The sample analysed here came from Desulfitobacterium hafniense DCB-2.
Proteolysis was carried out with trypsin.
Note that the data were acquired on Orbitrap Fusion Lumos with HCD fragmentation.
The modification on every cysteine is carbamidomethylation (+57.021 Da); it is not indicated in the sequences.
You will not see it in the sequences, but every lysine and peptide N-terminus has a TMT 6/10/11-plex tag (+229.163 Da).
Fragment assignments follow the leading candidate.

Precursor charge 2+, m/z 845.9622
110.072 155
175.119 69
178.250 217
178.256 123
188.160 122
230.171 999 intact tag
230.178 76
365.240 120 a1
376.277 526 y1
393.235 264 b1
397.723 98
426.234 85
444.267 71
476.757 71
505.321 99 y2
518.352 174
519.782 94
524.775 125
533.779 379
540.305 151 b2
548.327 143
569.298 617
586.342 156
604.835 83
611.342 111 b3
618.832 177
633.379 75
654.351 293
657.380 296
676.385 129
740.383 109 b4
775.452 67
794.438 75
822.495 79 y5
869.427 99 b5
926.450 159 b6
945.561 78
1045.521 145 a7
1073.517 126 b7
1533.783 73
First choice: YFAEEGFIEK (confidence 99%)
Chemical formula: C75[13C]8H121N13[15N]2O22
Calculated mass: 1689.9020 Da
Mass error: +4.7 ppm
Intensity explained: 42%
Cleavages seen: 9 of 9
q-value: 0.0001
Source protein: tRNA (guanine-N(7)-)-methyltransferase (trmB, B8G1D7)
Residues: 164-173
Residues the ladder does not order: none
Probable co-eluting peptide: VDAAAHGTNAVAIAVVAVQGDK, 3+, precursor 845.82. Ions: b2 444.267, y3 548.327, b4 586.342, b5 657.380, y4 676.385, y5 775.452, b6 794.438, y7 945.561